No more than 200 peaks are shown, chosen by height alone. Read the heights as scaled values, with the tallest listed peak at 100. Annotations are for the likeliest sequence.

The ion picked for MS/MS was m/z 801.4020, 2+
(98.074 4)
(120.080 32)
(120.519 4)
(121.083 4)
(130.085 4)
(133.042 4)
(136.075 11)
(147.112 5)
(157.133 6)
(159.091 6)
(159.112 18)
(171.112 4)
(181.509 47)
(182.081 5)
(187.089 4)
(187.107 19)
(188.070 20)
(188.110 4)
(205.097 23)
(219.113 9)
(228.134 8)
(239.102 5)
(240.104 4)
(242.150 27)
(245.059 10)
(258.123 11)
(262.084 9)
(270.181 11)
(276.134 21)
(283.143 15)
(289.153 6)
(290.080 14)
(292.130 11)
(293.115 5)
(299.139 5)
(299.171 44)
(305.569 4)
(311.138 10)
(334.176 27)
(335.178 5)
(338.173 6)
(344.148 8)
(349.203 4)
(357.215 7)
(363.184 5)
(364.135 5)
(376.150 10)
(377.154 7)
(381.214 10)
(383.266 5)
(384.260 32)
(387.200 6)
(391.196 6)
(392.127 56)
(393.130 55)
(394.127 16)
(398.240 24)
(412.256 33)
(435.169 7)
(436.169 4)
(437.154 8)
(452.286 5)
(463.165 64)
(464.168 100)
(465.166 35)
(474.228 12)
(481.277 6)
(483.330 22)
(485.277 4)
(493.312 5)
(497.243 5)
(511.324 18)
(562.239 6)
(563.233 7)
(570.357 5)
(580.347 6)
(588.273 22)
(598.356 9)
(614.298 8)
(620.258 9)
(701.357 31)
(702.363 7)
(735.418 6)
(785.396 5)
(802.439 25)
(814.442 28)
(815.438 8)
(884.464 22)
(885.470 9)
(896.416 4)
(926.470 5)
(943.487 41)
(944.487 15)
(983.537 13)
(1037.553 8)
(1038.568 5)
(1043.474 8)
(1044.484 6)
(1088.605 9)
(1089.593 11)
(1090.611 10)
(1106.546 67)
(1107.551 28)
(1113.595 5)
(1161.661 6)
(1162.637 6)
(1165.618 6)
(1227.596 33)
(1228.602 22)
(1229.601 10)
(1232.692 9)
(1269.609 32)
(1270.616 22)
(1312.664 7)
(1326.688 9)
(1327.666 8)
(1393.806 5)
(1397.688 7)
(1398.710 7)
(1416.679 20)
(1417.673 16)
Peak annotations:
imm(F): 120.080
imm(F) isotope: 121.083
a(2)+: 157.133
imm(W): 159.091
y(1)+: 205.097
y(2)-H2O+: 258.123
y(2)+: 276.134
b(12)++: 614.298
b(8)+: 785.396
b(9)+: 884.464
b(9)+ isotope: 885.470
b(10)+: 983.537
b(12)+: 1227.596
b(12)+ isotope: 1228.602
b(12)+ 2nd isotope: 1229.601
b(13)+: 1326.688
b(14)+: 1397.688
Candidate peptides:
- AIFTGHSAVVEDVAW, probability 80%
Observed mass: 1600.789 Da

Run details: The sample under study is from Homo sapiens. Conditions of this sample: strain: HEK293T; material: cells; genotype: overexpression of FLAG-tagged LARS; extract: anti-FLAG affinity purification, in-gel digest of LARS band. Digested with trypsin. Data acquired on Orbitrap Eclipse.